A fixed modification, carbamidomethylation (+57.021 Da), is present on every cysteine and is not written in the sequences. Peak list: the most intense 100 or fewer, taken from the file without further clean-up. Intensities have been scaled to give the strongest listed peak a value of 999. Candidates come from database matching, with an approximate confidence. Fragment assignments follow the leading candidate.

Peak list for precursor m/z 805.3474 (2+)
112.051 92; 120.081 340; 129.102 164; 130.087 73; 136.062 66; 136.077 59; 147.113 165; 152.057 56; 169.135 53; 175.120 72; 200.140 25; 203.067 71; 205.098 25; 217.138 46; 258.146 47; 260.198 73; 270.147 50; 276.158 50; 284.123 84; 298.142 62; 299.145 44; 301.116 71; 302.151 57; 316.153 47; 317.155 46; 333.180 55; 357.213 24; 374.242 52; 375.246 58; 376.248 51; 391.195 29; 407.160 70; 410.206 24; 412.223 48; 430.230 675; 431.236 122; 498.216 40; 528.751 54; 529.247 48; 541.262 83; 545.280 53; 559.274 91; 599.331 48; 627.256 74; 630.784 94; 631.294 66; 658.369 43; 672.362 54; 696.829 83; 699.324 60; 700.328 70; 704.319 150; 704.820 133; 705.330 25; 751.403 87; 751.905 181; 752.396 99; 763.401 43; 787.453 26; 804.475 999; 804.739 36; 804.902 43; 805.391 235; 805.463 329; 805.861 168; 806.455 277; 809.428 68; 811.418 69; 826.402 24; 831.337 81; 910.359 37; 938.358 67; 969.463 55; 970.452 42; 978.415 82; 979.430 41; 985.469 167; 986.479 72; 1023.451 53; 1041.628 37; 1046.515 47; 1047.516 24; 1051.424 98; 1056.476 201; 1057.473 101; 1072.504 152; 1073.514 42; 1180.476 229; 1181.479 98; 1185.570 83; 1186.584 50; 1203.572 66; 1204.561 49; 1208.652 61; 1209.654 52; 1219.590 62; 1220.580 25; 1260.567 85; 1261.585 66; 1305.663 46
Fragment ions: {"147.113": "y1", "276.158": "y2", "333.180": "y3", "430.230": "y4", "559.274": "y5", "672.362": "y6", "809.428": "y7", "969.463": "y8", "1056.476": "y9", "528.751": "y9^2", "1203.572": "y10", "1260.567": "y11", "630.784": "y11^2", "704.319": "y12^2", "203.067": "b2", "407.160": "b4", "938.358": "b8", "1051.424": "b9", "1180.476": "b10", "129.102": "y1-H2O", "130.087": "y1-NH3", "258.146": "y2-H2O", "316.153": "y3-NH3", "412.223": "y4-H2O", "541.262": "y5-H2O", "910.359": "a8", "205.098": "internal FG", "284.123": "internal EPG", "498.216": "internal SCHL", "120.081": "F immonium", "431.236": "y4+i", "529.247": "y9^2+i", "704.820": "y12^2+i", "1057.473": "y9+i", "1181.479": "b10+i"}
Interpretation: SDFGFSCHLEPGEK 0.99
Monoisotopic mass: 1608.6879 Da
Share of listed intensity explained: 41%
Protein: Phosphorylase b kinase gamma catalytic chain, liver/testis isoform (PHKG2, P15735)

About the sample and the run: Taxonomy: Homo sapiens. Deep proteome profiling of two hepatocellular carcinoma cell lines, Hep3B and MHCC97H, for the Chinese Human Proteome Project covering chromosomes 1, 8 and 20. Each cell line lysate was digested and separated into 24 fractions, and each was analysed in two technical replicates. Experimental condition: run type: fraction series; strain: Hep3B; material: cells; health: hepatocellular carcinoma; method: Q Exactive, data-dependent LC-MS/MS; fraction: fraction 2. Fragmentation by HCD.